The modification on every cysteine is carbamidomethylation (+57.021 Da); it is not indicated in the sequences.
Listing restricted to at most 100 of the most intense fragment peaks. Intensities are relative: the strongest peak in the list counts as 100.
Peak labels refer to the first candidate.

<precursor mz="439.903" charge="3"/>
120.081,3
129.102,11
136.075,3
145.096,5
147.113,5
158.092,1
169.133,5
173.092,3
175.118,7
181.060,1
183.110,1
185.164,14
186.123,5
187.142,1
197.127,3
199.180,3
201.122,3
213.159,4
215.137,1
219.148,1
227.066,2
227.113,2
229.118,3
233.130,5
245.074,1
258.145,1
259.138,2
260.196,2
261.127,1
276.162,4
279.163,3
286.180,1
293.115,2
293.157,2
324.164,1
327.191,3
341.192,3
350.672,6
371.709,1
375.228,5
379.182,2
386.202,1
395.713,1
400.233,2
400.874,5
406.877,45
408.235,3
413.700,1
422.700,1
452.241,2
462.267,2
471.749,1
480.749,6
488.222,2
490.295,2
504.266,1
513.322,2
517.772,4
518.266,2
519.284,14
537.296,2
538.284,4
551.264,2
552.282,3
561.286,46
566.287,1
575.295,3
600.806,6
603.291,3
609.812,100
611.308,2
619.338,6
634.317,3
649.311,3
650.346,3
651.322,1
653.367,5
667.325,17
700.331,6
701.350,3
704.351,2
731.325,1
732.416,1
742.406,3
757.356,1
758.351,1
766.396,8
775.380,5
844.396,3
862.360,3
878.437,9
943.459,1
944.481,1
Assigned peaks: 175.118 (y1), 276.162 (y2), 375.228 (y3), 462.267 (y4), 519.284 (y5), 634.317 (y6), 878.437 (y8), 517.772 (y9(2+)), 561.286 (y10(2+)), 609.812 (y11(2+)), 406.877 (y11(3+)), 197.127 (b2), 943.459 (b9), 158.092 (y1-17), 259.138 (y2-17), 552.282 (y10-18(2+)), 600.806 (y11-18(2+)), 169.133 (a2), 183.110 (int. VT-18), 201.122 (int. VT), 341.192 (int. PSR), 120.081 (imm. F)
Hits: {"VPSRPFDGSVTR": "99%"}
Monoisotopic mass: 1316.6837 Da; Cleavages seen: 10 of 11; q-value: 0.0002; Protein match: BEN domain-containing protein (CELE_F12F6.1, G5EE62); Species: Caenorhabditis elegans; Measured neutral mass: 1316.687 Da; Order not fixed by the main ion series: P5-F6

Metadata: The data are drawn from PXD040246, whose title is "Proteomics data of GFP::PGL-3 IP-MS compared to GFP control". The sample was obtained from Caenorhabditis elegans. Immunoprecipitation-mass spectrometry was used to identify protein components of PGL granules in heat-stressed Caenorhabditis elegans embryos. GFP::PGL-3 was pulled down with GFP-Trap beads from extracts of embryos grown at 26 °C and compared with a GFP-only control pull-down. The sample: material: embryos; treatment: heat stress (26 °C); extract: GFP-Trap immunoprecipitation. Digested with trypsin. Note that the data were acquired on Orbitrap Exploris 480 with HCD fragmentation.